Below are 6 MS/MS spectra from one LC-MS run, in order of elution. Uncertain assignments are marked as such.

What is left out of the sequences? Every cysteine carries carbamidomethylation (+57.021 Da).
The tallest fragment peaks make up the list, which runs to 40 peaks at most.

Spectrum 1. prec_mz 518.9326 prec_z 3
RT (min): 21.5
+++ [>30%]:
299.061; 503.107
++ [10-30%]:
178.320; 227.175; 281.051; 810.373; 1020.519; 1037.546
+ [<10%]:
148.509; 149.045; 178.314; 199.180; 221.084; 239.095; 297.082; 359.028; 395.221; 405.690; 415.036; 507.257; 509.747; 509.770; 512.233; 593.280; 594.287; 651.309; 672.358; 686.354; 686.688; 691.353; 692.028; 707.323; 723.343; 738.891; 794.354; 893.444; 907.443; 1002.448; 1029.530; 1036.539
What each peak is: -
Candidate: no reliable match

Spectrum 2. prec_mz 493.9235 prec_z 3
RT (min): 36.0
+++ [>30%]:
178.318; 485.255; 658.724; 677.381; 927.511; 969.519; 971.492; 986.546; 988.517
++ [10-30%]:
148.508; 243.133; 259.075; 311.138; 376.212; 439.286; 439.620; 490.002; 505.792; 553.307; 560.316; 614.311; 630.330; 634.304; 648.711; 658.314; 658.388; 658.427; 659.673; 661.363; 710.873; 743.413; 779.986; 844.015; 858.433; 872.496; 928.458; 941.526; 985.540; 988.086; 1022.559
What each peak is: -
Candidate: unidentified

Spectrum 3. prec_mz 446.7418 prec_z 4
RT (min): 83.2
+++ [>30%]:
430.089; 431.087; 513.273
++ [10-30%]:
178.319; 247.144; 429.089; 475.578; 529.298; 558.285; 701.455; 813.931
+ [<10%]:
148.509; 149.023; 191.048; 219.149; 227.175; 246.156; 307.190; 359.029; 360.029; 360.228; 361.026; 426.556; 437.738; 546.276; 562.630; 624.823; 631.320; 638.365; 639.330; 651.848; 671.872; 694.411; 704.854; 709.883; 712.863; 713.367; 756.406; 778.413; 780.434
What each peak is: -
Candidate: unassigned

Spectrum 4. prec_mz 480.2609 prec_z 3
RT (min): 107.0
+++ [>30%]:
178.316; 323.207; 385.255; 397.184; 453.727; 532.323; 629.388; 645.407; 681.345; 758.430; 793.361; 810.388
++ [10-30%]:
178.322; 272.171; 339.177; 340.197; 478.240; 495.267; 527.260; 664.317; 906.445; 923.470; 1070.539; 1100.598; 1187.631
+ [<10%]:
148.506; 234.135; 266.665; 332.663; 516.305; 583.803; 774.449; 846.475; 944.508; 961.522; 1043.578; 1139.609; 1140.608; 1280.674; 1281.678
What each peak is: -
Candidate: no confident match
Some peaks fit a peptide that may have been co-isolated: HPSGVWELFIPR, 3+, precursor 479.93. Ions: y2 (272.17), y3 (385.26), b5 (478.24), y4 (532.32), y5 (645.41), b6 (664.32), y6 (774.45), b7 (793.36), b8 (906.45)

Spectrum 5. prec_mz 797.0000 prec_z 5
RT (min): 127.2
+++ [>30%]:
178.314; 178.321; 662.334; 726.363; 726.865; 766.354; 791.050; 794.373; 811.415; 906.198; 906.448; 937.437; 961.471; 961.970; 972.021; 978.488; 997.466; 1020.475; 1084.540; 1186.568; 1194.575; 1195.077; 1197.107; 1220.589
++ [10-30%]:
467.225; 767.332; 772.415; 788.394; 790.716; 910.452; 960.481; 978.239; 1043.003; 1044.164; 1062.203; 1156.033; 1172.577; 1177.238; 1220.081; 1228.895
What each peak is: -
Candidate: not identified

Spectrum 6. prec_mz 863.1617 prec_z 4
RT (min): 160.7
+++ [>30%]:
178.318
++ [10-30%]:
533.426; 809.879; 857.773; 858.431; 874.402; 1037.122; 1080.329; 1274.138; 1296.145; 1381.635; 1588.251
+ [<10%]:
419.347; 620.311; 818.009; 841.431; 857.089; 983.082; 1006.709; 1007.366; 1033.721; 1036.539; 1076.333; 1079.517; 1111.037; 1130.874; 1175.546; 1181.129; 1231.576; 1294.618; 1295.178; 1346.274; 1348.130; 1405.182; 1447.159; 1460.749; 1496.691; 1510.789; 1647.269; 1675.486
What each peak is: z10²⁺ (620.31), z13²⁺ +EYS (809.88), z14²⁺ +E (874.40), c23²⁺ (1381.64), c24²⁺ +M (1447.16), c25²⁺ +V (1496.69)
Candidate: VCQPGSLEVDELM[Oxidation]LVEEYSHLYHMVSNVR
Match probability: 90%
Chemical formula: C149H233N39O49S3; Calculated mass: 3448.6101 Da; Share of listed intensity explained: 13%

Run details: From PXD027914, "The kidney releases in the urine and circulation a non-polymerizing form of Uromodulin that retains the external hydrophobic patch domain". Conditions of this sample: organism: Homo sapiens; method: Orbitrap Fusion Lumos, trypsin digest, EThcD. Enzymatic digestion was performed using trypsin. Fragmentation was done with EThcD.